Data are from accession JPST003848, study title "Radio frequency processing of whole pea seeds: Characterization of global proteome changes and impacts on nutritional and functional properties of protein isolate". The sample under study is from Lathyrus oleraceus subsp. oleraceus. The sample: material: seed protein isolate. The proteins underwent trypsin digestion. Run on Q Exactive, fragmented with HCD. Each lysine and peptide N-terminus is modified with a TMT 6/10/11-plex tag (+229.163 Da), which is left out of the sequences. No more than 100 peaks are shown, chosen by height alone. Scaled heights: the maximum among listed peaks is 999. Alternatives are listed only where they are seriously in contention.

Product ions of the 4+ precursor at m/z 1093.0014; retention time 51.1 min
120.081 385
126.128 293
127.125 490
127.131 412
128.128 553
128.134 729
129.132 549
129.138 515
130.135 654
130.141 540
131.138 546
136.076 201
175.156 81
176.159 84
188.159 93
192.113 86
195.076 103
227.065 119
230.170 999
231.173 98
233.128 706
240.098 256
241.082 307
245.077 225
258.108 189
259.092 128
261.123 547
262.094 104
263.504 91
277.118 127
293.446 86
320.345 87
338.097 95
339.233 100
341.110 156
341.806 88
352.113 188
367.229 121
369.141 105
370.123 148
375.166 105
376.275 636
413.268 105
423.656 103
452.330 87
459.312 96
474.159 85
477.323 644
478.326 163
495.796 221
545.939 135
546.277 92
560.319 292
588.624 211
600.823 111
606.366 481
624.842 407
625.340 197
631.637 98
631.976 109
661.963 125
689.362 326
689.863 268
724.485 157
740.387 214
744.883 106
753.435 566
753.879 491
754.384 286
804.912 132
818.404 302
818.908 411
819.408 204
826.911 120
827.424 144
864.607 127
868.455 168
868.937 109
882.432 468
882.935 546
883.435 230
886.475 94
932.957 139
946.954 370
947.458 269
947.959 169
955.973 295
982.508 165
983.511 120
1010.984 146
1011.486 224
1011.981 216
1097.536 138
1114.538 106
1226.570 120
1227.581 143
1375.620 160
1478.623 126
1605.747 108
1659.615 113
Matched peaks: 376.275: y1 +K, 477.323: y2 +T, 606.366: y3 +E, 753.435: y4 +F, 868.455: y5 +D, 982.508: y6 +N, 1097.536: y7 +D, 1226.570: y8 +E, 367.229: b1 +H, 724.485: b2 +K, 495.796: b4(2+) +EH, 560.319: b5(2+) +E, 624.842: b6(2+) +E, 689.362: b7(2+) +E, 753.879: b8(2+) +E, 818.404: b9(2+) +E, 545.939: b9(3+), 882.432: b10(2+) +Q, 588.624: b10(3+), 946.954: b11(2+) +E, 631.637: b11(3+), 1010.984: b12(2+) +Q, 459.312: y2-H2O, 744.883: b8-H2O(2+), 339.233: a1, 227.065: internal ED-H2O, 233.128: internal PY-CO, 240.098: internal EQ-H2O, 241.082: internal EE-H2O, 245.077: internal ED, 258.108: internal EQ, 259.092: internal EE, 261.123: internal PY, 277.118: internal FE, 375.166: internal NPY, 120.081: imm(F), 136.076: imm(Y), 230.170: cleaved tag, 126.128: reporter, 127.125: reporter, 127.131: reporter, 128.128: reporter, 128.134: reporter, 129.132: reporter, 129.138: reporter, 130.135: reporter, 130.141: reporter, 131.138: reporter, 231.173: cleaved tag 13C, 478.326: y2 13C, 546.277: b9(3+) 13C, 625.340: b6(2+) 13C, 631.976: b11(3+) 13C, 689.863: b7(2+) 13C, 754.384: b8(2+) 13C, 818.908: b9(2+) 13C, 819.408: b9(2+) 13C2, 882.935: b10(2+) 13C, 883.435: b10(2+) 13C2, 947.458: b11(2+) 13C, 947.959: b11(2+) 13C2, 983.511: y6 13C, 1011.486: b12(2+) 13C, 1011.981: b12(2+) 13C2, 1227.581: y8 13C
Match: HKEHEEEEEQEQEEDENPYVFEDNDFETK [98%]
Modified residues: only the fixed ones | Monoisotopic mass: 4367.9711 Da | Precursor error: +1.2 ppm | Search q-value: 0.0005 | Protein match: p54 protein (p54, O49927) | Residues: 73-101 | Order taken from the database: E3-H4, E13-F21